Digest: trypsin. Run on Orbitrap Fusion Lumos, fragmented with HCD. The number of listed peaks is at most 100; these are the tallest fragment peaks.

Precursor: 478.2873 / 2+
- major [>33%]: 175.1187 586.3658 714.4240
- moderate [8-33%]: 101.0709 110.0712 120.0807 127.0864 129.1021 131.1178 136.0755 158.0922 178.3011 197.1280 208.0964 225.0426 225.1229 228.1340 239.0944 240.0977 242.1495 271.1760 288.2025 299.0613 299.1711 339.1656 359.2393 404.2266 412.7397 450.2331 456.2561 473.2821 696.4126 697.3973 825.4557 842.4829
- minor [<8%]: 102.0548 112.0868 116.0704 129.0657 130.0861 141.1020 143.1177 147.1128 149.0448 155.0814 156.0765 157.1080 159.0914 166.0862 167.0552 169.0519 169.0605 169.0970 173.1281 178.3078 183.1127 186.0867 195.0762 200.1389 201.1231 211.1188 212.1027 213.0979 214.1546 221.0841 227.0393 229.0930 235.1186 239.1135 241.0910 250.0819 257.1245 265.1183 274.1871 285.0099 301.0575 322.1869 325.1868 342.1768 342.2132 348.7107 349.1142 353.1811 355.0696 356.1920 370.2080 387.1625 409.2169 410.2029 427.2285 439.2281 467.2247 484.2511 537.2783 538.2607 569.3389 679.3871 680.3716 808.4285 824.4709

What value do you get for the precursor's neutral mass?
954.560 Da, from (m/z − 1.00728) × 2.

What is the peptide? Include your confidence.
IQQLNAIR
Probability correct: 99%

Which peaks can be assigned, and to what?
175.1187: y(1), 288.2025: y(2), 359.2393: y(3), 473.2821: y(4), 586.3658: y(5), 714.4240: y(6), 842.4829: y(7), 242.1495: b(2), 370.2080: b(3), 157.1080: y(1)-H2O, 158.0922: y(1)-NH3, 271.1760: y(2)-NH3, 456.2561: y(4)-NH3, 569.3389: y(5)-NH3, 697.3973: y(6)-NH3, 825.4557: y(7)-NH3, 225.1229: b(2)-NH3, 353.1811: b(3)-NH3, 214.1546: a(2), 342.2132: a(3), 186.0867: internal NA, 200.1389: internal LN-CO, 228.1340: internal LN, 257.1245: internal QQ, 299.1711: internal LNA, 356.1920: internal QLN, 427.2285: internal QLNA, 484.2511: internal QQLN, 101.0709: Imm-Q, 112.0868: Imm-R-NH3

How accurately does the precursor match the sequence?
Calculation gives m/z 478.2878, hence an error of -1.1 ppm.

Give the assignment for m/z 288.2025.
The peak at m/z 288.2025 is assigned to y(2), which represents the last 2 residues (IR), charge 1+.